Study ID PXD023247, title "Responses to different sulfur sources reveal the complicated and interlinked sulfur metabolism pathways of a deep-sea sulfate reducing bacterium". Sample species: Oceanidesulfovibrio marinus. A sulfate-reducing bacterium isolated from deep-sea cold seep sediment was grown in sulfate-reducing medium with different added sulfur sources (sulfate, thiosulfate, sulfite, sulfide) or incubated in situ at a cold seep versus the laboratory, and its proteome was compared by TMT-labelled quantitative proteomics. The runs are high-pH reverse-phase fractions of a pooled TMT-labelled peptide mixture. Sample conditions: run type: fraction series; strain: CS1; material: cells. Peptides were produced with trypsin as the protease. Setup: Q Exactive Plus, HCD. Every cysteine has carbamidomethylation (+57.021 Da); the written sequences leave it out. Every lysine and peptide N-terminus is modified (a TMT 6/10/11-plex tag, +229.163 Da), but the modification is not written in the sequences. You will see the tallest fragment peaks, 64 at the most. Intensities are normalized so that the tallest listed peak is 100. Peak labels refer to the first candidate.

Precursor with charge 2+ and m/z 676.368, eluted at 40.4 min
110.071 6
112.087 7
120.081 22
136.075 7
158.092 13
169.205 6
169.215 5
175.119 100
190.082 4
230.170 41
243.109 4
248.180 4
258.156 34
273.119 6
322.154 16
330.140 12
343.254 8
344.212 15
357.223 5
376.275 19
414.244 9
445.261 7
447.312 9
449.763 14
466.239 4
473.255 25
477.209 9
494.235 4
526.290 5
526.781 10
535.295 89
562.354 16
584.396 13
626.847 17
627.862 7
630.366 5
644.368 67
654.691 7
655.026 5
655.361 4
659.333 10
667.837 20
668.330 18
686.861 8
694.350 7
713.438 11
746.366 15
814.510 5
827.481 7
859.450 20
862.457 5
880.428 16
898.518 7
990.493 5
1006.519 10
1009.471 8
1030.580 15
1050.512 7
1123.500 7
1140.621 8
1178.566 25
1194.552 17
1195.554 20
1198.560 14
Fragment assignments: 112.09 imm R-NH3, 158.09 y1-NH3, 175.12 y1, 230.17 tag ion, 258.16 y2-CH4SO, 322.15 y2, 343.25 b1, 644.37 p-CH4SO^2, 814.51 b5, 898.52 b6-NH3, 1009.47 y8, 1030.58 b7
Suggested sequence: LMQLVTDM[Oxidation]R
Assignment confidence: 98%
Competing matches: none
Mods: oxidation on M8 | Molecular formula: C54[13C]4H103N14[15N]O17S2 | Theoretical neutral mass: 1350.7202 Da | Bonds covered: 4 of 8 | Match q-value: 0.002 | Order taken from the database: M2-V5, T6-D7